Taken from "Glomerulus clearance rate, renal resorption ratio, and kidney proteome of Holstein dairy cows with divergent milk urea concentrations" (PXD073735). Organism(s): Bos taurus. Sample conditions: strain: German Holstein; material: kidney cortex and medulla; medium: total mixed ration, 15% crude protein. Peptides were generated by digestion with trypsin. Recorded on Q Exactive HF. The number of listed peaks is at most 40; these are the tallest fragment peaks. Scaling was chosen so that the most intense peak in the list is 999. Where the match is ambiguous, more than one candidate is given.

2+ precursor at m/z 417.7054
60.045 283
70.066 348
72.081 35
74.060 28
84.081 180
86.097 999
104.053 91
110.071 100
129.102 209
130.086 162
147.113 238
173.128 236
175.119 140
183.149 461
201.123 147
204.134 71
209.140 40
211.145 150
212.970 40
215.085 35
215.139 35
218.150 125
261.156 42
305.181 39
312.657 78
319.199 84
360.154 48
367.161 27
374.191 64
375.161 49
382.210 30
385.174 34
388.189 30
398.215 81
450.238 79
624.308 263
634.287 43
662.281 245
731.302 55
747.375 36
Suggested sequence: SLS[-18.0106]DMTAK, low, 45%; or SLSD[-18.0106]MTAK, low, 40%
Precursor neutral mass: 833.396 Da
Interpreted peaks for the leading candidate: a1+ (60.045) | immonium T (74.060) | immonium K-NH3 (84.081) | immonium L/I (86.097) | immonium M (104.053) | y1-H2O+ (129.102) | y1-NH3+ (130.086) | y1+ (147.113) | a2+ (173.128) | b2+ (201.123) | y2+ (218.150) | y3+ (319.199) | b4-H2O+ (367.161) | y7++ (374.191) | b4+ (385.174) | y4+ (450.238) | y6+ (634.287) | y7+ (747.375)